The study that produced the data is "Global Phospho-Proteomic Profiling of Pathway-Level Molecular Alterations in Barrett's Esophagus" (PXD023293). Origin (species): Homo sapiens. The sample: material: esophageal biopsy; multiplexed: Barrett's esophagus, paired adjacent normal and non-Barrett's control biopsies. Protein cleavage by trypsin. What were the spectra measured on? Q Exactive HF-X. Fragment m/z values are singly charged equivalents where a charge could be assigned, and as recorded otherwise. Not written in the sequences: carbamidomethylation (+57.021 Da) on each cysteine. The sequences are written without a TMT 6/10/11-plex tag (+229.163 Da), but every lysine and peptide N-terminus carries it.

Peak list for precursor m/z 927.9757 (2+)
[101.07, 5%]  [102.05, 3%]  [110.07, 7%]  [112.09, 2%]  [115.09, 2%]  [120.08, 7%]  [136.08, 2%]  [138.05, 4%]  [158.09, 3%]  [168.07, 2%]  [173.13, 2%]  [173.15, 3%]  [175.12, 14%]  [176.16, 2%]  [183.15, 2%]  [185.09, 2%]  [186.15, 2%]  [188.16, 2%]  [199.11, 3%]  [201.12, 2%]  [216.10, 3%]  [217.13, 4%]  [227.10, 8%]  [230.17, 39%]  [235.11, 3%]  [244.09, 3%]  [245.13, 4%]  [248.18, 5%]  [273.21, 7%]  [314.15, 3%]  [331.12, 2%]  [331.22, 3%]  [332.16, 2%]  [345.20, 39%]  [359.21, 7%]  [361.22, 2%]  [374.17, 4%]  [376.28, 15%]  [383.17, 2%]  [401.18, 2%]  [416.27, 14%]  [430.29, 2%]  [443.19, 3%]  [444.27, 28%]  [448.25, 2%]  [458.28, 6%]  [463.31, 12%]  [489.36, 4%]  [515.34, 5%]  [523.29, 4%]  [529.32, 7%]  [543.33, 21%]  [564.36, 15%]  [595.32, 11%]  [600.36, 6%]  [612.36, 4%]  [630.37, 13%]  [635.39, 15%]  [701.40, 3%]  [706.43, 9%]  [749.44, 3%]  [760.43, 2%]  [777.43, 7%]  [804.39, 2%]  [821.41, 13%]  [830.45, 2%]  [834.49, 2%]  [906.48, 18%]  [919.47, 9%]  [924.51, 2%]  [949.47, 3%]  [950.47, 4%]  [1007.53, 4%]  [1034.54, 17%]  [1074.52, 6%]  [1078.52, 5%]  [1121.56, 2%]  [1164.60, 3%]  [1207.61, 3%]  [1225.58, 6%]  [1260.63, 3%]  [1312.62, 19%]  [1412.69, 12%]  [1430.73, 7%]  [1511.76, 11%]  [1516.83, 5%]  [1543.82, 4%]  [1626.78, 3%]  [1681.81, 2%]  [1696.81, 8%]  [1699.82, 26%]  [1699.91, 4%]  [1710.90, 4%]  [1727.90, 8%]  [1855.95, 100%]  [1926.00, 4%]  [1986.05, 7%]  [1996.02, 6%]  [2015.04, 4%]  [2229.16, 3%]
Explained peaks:
mz,ion
230.17,tag ion
345.20,b1
444.27,b2
543.33,b3
1312.62,y11
906.48,b6
1034.54,b7
416.27,a2
175.12,y1
821.41,y7
630.37,b4
595.32,y5
919.47,precursor-NH3²⁺
120.08,immonium F
777.43,b5
1225.58,y10
515.34,a3
1078.52,y9
101.07,immonium Q
374.17,PEF internal
245.13,y2-NH3
950.47,y8 M+1
612.36,b4-H2O
1260.63,b9
949.47,y8
102.05,immonium E
749.44,a5
158.09,y1-NH3
448.25,y4
112.09,immonium R-NH3
804.39,y7-NH3
361.22,y3
Shortlist:
#1 DVVSFEQPEFSVSR (very strong)
Elemental formula: C80[13C]4H128N19[15N]O27 | Calculated monoisotopic mass: 1853.9362 Da | Precursor error: +0.3 ppm | Explained intensity: 43% | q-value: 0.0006 | Protein match: Integrin beta-4 (ITGB4, P16144) | Species: Homo sapiens | Measured neutral mass: 1853.937 Da | Residues the ladder does not order: P8-E9, V12-S13